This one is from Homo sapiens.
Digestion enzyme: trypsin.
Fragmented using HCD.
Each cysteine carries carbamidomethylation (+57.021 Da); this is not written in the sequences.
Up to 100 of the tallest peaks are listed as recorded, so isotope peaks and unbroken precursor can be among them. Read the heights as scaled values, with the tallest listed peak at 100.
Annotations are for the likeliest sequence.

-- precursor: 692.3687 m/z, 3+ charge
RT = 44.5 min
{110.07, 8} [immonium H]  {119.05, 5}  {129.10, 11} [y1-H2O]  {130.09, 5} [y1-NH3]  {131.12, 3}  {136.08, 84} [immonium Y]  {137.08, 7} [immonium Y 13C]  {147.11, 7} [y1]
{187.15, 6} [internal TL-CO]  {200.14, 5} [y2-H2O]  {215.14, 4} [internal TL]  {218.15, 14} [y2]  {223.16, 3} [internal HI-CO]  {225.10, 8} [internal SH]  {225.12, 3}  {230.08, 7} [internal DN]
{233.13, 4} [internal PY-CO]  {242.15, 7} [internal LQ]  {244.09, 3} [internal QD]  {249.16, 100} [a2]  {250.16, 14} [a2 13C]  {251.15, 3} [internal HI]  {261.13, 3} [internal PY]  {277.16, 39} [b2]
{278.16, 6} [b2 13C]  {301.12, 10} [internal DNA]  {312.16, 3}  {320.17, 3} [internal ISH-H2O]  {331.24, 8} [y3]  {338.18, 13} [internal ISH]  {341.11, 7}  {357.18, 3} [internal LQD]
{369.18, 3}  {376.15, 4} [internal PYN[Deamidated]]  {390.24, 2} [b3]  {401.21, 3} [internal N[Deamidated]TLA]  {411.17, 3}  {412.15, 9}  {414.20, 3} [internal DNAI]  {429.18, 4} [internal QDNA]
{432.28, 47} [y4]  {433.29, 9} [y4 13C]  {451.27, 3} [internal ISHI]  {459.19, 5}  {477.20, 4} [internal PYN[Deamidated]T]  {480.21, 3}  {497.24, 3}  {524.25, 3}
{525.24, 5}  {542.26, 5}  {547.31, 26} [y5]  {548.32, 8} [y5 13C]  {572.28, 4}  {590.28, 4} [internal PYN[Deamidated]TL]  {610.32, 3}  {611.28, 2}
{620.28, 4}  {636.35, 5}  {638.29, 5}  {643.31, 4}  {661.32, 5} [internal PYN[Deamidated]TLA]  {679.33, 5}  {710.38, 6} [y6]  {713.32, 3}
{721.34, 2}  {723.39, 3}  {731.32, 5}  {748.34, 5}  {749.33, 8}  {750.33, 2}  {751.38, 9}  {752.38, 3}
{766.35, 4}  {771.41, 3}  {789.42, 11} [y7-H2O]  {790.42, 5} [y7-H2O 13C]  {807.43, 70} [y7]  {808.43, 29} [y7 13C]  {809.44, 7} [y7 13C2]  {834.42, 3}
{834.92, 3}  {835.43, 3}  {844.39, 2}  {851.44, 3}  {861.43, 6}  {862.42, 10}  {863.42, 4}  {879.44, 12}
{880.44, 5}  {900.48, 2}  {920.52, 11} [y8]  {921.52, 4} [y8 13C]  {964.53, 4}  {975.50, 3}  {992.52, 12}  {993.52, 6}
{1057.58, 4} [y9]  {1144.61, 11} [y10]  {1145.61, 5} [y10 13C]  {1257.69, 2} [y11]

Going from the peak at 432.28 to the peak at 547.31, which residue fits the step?
The spacing comes out at 115.03. That corresponds to asparagine (N) with deamidation, residue mass 115.03.

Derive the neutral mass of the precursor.
2074.084 Da. Working: subtract the proton mass 1.00728 from the m/z, then multiply by 3.

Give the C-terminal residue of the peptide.
That is lysine (K).

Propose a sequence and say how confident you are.
* LYLQDNAISHIPYN[Deamidated]TLAK [0.99]

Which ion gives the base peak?
The peak at m/z 249.16 is the ion a2, which here means the first 2 residues (LY), charge 1+, minus CO.

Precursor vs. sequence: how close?
The calculated m/z equals 692.3651; accordingly, the error equals +5.2 ppm.